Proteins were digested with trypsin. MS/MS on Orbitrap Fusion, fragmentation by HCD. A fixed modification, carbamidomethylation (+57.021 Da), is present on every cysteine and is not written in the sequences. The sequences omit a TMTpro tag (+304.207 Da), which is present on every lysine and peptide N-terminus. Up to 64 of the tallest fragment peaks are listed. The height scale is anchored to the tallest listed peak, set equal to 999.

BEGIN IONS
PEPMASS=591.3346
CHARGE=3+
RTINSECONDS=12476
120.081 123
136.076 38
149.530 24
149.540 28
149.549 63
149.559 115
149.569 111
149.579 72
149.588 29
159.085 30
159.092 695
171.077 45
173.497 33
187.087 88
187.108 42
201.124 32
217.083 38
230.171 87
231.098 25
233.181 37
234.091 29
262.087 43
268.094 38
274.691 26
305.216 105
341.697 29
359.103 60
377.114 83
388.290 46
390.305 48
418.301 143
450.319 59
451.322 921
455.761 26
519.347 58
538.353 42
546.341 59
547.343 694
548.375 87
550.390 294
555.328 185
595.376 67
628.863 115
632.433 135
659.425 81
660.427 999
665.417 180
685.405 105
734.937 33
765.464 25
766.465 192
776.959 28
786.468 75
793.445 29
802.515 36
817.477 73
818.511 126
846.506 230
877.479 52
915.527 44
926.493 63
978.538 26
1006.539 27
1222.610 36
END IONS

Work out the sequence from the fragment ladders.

The precursor is at m/z 591.3346, its charge is 3+, and its neutral mass is 1770.982 Da.

y ladder, starting at 19.018 for water plus a proton, read from the C-terminus:
y1 451.322: +432.304 = K(+304.21)
y2 550.390: +99.068 = V
y3 665.417: +115.027 = D
y4 766.465: +101.048 = T
y5 926.493: +160.028 = C(+57.02)
Last y ion to MH+: 845.50 = a gap (residues unknown)

b series read N-terminus first; origin at a proton (1.007):
b1 418.301: +417.294 = L/I with the terminal +304.21
b2 547.343: +129.042 = E
b3 660.427: +113.084 = L/I
b4 846.506: +186.079 = W
b5 1006.539: +160.033 = C(+57.02)
b7 1222.610: +216.071 = a gap, perhaps D + T, or E + S
From the last b ion to the whole peptide (MH+ - H2O): 531.37 = a gap, perhaps K(+304.21) + V

matched_peptide = LELWCTDVK; calculated_mass = 1770.984 Da. The masses do not tell L from I, so that choice is not read from the ladders.

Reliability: 0.99
Ions assigned:
ion	m/z
imm W	159.092
internal TD	217.083
internal CT-CO	234.091
internal CT	262.087
whole tag	305.216
internal CTD-H2O	359.103
internal CTD	377.114
a1+	390.305
b1+	418.301
y1+	451.322
a2+	519.347
b2+	547.343
y2+	550.390
a3+	632.433
b3+	660.427
y3+	665.417
y4+	766.465
a4+	818.511
b4+	846.506
y5+	926.493
a5+	978.538
b5+	1006.539
b7+	1222.610